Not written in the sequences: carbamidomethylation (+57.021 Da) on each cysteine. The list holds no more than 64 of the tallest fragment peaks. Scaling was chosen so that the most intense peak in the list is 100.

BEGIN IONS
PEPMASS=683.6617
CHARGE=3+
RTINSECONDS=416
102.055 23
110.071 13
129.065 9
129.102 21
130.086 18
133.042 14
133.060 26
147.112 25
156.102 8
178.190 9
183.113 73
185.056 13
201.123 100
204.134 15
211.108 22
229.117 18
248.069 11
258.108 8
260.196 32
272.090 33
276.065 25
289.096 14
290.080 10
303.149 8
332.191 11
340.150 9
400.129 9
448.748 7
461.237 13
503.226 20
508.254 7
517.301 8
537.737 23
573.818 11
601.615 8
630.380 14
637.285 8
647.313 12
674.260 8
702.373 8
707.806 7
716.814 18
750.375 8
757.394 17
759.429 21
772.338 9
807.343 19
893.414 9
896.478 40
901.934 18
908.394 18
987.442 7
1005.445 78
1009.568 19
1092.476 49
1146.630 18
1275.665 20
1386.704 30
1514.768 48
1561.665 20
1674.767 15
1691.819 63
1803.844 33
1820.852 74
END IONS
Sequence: EVECQQEHIHELQELK (99%)
Modifications: only the fixed ones | Theoretical neutral mass: 2047.9633 Da | Error: -0.0 ppm | Bonds covered: 12 of 15 | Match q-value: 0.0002 | Residues whose order the peaks leave open: E1-V2, C4-Q5, Q13-E14
Fragment matches: 201.123 = a2, 1820.852 = y14, 1691.819 = y13, 1514.768 = y12-NH3, 896.478 = y7, 1803.844 = y14-NH3, 260.196 = y2, 1386.704 = y11-NH3, 147.112 = y1, 102.055 = a1, 211.108 = b2-H2O, 129.102 = y1-H2O, 759.429 = y6, 1275.665 = y10, 1009.568 = y8, 130.086 = y1-NH3, 901.934 = y14-H2O++, 1146.630 = y9, 229.117 = b2, 757.394 = y12-H2O++, 1674.767 = y13-NH3, 630.380 = y5, 133.042 = immonium C(cam), 289.096 = CQ internal, 110.071 = immonium H, 573.818 = y9++, 290.080 = EC internal, 340.150 = b3-H2O, 702.373 = y11++, 258.108 = QE internal, 517.301 = y4, 508.254 = QEHI internal, 448.748 = y7++

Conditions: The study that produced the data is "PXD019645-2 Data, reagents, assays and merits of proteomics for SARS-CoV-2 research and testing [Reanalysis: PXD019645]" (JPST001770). The digestion used trypsin. MS used: Orbitrap Fusion Lumos.